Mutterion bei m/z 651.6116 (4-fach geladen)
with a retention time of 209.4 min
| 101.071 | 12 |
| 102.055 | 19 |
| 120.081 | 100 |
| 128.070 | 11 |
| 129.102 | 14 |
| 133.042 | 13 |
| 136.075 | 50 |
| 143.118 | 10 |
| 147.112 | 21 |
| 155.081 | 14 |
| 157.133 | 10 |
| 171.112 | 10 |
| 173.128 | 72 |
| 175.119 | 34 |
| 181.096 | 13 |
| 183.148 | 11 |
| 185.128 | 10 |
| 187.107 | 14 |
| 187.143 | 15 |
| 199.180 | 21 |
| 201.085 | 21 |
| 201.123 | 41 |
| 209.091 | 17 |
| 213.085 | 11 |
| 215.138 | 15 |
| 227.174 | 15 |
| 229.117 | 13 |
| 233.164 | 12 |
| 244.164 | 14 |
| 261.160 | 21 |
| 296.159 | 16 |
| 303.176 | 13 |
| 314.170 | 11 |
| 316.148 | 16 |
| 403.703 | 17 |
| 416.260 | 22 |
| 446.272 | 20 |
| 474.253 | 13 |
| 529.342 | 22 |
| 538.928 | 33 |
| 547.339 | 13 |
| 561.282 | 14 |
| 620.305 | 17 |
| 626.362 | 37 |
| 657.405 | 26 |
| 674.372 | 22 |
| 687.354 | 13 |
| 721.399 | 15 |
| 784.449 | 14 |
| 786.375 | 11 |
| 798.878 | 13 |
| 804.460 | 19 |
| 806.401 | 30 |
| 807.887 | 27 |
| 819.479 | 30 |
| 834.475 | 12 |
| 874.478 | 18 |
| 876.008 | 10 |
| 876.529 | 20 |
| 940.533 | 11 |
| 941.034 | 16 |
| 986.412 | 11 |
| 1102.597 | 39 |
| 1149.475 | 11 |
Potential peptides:
1. EALAGPGQELADRPPIAIFQLIQR (almost certain)
Mods: none; Calculated mass: 2602.4231 Da; Intensity explained: 31%; Organism: Homo sapiens; Measured neutral mass: 2602.417 Da; Residues whose order the peaks leave open: E1-A2, A4-G5, P6-Q8, A11-I18
Peaks accounted for: 101.071: Imm-Q | 102.055: a1 | 120.081: Imm-F | 175.119: y1 | 201.085: b2 | 296.159: b3-18 | 303.176: y2 | 314.170: b3 | 416.260: y3 | 529.342: y4 | 657.405: y5 | 721.399: y19^3+ | 804.460: y6 | 819.479: y14^2+ | 876.008: y15^2+ | 940.533: y16^2+ | 941.034: y16^2+ isotope

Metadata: Sample origin: Homo sapiens. Sample details: material: colorectal tissue, microdissected cells (FFPE); clinical group: cancer. The peptides result from digestion with trypsin. Precursor fragmentation: HCD.